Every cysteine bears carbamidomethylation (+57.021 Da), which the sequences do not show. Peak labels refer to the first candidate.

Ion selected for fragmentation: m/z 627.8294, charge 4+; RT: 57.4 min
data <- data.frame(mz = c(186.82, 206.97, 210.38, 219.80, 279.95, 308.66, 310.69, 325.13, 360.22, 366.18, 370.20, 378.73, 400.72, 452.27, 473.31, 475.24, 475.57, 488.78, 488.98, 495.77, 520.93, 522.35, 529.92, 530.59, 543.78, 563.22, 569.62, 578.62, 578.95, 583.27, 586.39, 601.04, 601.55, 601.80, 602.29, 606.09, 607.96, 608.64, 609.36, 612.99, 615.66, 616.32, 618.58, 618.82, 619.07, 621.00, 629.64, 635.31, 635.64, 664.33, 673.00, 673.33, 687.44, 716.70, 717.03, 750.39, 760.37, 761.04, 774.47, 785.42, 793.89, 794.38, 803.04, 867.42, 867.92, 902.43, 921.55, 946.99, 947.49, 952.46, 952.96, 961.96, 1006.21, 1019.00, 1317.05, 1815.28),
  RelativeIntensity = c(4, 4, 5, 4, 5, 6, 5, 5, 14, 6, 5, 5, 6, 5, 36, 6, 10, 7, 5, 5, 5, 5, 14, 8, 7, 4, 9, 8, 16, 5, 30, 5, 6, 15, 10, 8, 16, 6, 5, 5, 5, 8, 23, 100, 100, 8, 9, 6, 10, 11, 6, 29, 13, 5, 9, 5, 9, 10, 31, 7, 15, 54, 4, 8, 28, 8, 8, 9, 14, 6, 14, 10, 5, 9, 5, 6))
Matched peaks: y3 +VNK at 360.22, y4 +L at 473.31, y5 +I at 586.39, y6 +T at 687.44, y7 +S at 774.47, y8 +F at 921.55, y16++ at 946.99, b5 at 616.32, b5++ at 308.66, b6++ +N(+0.98) at 366.18, b11++ at 664.33, b12+++ +P at 475.57, b13++ +Y at 794.38, b13+++ at 529.92, b14++ +F at 867.92, b14+++ at 578.95, b15+++ +S at 607.96, b16++ +T at 961.96, b18+++ +IL at 717.03, y7-H2O++ at 378.73, y8-H2O++ at 452.27, b3-H2O at 370.20, b15-H2O++ at 902.43, b16-H2O++ at 952.96, y16++ isotope at 947.49
Call: HLHEVN(+0.98)DDRPLPYFSTILVNK (confidence 0.95)
Modified residues: deamidation on N6
Calculated monoisotopic mass: 2507.2809 Da
Share of listed intensity explained: 40%
Bonds covered: 10 of 20
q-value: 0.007
Order taken from the database: H1-V5, D7-L11, V19-K21

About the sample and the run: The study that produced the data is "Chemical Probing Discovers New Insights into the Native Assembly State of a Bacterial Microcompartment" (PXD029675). Species: Salmonella enterica subsp. enterica serovar Typhimurium str. LT2. Experimental condition: strain: LT2; treatment: DSSO cross-linker. Protein digestion was performed with trypsin. Mass spectrometer: Orbitrap Fusion Lumos. Fragmentation method: CID.